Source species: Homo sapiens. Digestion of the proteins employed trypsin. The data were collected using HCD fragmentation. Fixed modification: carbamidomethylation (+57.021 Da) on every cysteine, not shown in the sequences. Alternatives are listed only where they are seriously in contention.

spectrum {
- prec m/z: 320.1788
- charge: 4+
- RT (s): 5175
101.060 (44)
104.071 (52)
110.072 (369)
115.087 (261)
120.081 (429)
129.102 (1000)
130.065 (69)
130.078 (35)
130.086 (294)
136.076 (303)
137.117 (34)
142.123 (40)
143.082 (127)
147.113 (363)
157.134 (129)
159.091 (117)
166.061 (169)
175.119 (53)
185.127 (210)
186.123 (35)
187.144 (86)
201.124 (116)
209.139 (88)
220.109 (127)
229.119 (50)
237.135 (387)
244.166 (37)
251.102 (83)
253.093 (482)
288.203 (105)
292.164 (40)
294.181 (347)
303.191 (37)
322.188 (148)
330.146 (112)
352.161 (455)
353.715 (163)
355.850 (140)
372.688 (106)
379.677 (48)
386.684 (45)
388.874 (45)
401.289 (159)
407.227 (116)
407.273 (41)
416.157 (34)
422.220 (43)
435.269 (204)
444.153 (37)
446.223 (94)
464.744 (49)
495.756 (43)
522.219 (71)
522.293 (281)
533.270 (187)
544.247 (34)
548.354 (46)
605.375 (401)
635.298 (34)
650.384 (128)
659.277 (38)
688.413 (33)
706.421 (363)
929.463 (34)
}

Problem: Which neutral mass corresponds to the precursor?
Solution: 1276.686 Da. Working: subtract the proton mass 1.00728 from the m/z, then multiply by 4.

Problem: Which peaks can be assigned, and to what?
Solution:
147.113	y1 +K
294.181	y2 +F
407.273	y3 +I
522.293	y4 +D
650.384	y5 +K
407.227	y6(2+) +Y
464.744	y7(2+) +D
533.270	y8(2+) +H
355.850	y8(3+)
388.874	y9(3+) +V
129.102	y1-H2O
130.086	y1-NH3
352.161	int. VHD
416.157	int. HDY
522.219	int. DYKD
544.247	int. HDYK
110.072	imm(H)
120.081	imm(F)
136.076	imm(Y)

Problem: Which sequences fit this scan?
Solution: IVHDYKDIFK (prob. 0.99)

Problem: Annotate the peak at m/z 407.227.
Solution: m/z 407.227 is assigned as y6(2+), that is, the last 6 residues (YKDIFK), charge 2+.

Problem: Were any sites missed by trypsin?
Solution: 1, after K6.